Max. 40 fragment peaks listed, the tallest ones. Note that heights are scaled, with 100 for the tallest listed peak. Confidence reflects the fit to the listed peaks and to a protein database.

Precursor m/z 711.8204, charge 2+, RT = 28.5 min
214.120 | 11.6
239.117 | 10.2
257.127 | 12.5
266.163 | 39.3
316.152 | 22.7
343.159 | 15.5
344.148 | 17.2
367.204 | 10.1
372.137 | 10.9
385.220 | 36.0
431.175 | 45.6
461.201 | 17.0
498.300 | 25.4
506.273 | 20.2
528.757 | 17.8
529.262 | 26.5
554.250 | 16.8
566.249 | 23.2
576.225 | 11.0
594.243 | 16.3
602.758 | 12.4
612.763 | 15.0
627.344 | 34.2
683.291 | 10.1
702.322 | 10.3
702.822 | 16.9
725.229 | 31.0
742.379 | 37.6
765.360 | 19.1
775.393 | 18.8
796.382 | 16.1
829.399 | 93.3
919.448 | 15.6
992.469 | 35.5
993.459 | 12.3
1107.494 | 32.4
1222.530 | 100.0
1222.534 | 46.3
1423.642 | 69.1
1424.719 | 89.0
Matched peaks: 266.163 = y2-H2O, 316.152 = b3, 344.148 = internal IDD, 367.204 = y3-H2O, 385.220 = y3, 431.175 = b4, 498.300 = y4, 554.250 = y9^2, 566.249 = a5, 576.225 = b5-H2O, 594.243 = b5, 602.758 = y10-H2O^2, 627.344 = y5, 702.822 = precursor-H2O^2, 742.379 = y6, 829.399 = y7, 992.469 = y8, 1107.494 = y9, 1222.530 = y10
Peptide call: SIDDYSDEITHK, secure, 99%
Mods: none
Elemental formula: C60H91N15O25
Precursor error: -3.4 ppm
Observed mass: 1421.626 Da

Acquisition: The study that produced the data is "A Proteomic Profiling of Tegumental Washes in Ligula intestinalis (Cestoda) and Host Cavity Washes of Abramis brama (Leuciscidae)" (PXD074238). Sample details: extract: PBS wash with protease inhibitors. The protease here was trypsin. Instrument | timsTOF Pro.